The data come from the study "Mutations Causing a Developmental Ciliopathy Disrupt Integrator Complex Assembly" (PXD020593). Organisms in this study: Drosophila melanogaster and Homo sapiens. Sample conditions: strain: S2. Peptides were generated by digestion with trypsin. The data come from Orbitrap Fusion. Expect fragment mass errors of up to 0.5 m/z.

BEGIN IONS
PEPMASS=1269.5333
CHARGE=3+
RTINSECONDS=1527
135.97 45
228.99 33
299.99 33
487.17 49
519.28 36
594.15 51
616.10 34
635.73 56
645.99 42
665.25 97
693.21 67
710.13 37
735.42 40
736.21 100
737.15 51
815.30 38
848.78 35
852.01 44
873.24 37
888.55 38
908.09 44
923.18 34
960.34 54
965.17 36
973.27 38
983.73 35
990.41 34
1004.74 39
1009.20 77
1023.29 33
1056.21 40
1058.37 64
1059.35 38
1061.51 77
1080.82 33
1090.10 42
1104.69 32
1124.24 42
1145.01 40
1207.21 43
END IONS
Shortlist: {"GIDNSFGSPDVHNNSSAYEDAEDDFYSHAAFSANR": "90%"}
Molecular formula: C162H224N46O62
Calculated monoisotopic mass: 3805.5789 Da
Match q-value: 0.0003
Protein: E3 SUMO-protein ligase RanBP2 (Nup358, A0A0B4K7J2)
Residues: 803-837
Fragment matches: 594.15 -> y5 | 665.25 -> y6 +A | 736.21 -> y7 +A | 873.24 -> y8 +H | 960.34 -> y9 +S | 1090.10 -> y19^2+ | 487.17 -> b5 | 990.41 -> b10 | 973.27 -> y17^2+ or b10-17 | 135.97 -> imm. Y | 737.15 -> y7 iso1